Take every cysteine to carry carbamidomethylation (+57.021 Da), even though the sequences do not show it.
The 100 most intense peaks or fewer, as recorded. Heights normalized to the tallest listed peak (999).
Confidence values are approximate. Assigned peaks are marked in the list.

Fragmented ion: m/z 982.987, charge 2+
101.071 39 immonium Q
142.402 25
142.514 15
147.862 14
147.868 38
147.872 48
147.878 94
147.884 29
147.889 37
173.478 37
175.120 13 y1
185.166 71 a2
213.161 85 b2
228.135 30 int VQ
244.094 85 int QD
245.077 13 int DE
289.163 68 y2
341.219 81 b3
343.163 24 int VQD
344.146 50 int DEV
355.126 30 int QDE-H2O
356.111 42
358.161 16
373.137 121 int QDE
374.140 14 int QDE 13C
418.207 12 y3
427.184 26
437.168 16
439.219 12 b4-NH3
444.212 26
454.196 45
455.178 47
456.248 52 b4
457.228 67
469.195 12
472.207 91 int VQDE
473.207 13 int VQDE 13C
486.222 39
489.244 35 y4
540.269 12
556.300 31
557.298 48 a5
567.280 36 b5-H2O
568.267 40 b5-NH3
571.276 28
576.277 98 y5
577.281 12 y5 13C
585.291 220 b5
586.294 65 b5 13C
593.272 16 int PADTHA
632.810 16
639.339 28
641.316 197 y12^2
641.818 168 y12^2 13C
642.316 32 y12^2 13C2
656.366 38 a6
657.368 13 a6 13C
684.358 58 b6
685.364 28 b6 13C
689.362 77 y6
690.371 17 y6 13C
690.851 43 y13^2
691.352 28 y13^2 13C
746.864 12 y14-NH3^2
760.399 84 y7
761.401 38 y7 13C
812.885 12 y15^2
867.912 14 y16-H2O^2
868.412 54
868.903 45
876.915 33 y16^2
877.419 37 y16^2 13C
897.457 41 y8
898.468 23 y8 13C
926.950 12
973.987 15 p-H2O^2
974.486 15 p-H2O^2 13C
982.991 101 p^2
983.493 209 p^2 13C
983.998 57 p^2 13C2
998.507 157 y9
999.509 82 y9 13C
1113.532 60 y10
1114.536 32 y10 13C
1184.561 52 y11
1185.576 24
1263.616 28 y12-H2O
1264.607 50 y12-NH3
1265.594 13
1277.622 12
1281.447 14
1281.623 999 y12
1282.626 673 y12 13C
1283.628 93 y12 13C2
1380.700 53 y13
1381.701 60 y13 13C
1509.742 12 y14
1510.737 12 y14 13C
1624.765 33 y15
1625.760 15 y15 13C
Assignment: LVQDEVPADTHALSAENR
Posterior probability: 99%
Could also be: -
Theoretical neutral mass: 1963.9599 Da
Protein match: Aldehyde:ferredoxin oxidoreductase, tungsten-containing (aor, Q72CV4)
Taxon: Nitratidesulfovibrio vulgaris
Neutral mass: 1963.959 Da

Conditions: Taxon: Nitratidesulfovibrio vulgaris str. Hildenborough. Sample details: strain: Hildenborough DSM 644; material: whole cell pellet; treatment: no sulfamethoxazole; dose: 0 µM; medium: hydrogen, acetate, sulfate; time: day 31, late stationary phase; extract: tryptic digest of crude extract. The protease used was trypsin. Instrument and fragmentation method: Orbitrap Fusion, HCD.